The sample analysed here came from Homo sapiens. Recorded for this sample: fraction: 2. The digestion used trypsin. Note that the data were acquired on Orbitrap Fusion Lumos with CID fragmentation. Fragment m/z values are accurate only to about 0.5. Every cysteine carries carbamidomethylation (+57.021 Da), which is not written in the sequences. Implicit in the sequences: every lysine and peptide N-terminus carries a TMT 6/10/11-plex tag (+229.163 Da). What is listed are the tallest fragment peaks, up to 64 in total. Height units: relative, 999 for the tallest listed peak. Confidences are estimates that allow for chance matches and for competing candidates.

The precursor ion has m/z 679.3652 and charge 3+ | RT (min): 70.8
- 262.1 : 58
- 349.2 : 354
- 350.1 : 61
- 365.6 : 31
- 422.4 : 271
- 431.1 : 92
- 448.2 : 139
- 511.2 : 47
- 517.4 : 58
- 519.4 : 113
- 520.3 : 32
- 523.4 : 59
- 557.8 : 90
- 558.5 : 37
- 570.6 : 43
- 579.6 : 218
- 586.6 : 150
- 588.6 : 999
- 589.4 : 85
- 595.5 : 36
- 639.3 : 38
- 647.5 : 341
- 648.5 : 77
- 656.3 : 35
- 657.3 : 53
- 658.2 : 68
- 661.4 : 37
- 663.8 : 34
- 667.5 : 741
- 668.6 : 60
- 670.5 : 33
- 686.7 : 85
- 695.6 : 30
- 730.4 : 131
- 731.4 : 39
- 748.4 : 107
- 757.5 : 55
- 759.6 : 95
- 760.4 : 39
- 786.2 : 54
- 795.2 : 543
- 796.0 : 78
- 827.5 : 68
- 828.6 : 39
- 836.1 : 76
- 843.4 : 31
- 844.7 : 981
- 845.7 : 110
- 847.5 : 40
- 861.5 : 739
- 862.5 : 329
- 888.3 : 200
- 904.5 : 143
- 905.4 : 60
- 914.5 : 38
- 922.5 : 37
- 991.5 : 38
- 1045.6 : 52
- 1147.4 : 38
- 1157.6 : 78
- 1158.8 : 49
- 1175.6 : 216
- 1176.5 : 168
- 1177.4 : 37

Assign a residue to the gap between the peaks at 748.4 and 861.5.
Difference 113.1, in line with leucine or isoleucine (L/I) (residue mass 113.1).

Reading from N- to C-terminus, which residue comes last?
That is arginine (R).

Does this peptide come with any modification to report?
No, there is none to report.

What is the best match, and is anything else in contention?
SSISGSLPSSGSLQAVSSR (prob. 0.99)

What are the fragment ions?
588.6  y12++
844.7  b16++
861.5  b7
795.2  b15++
349.2  y3
647.5  y6
862.5  b7 isotope
1175.6  y12
888.3  b17++
1176.5  y12 isotope
586.6  b11-H2O++
904.5  y9
448.2  y4
730.4  b6-H2O
519.4  y5
748.4  b6
759.6  b14++
557.8  b10-H2O++
1157.6  y12-H2O
648.5  y6 isotope
350.1  y3 isotope
905.4  y9 isotope
523.4  b9++
517.4  b3
262.1  y2
1045.6  b9
1158.8  y12-H2O isotope
847.5  y8
731.4  b6-H2O isotope
991.5  y10
661.4  b5
922.5  b18-H2O++
595.5  b11++
520.3  y5 isotope
843.4  b7-H2O

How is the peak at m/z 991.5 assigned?
The peak at m/z 991.5 belongs to y10, i.e. the last 10 residues (SGSLQAVSSR), charge 1+.

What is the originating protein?
Rab11 family-interacting protein 5 (RAB11FIP5, Q9BXF6), residues 356 to 374.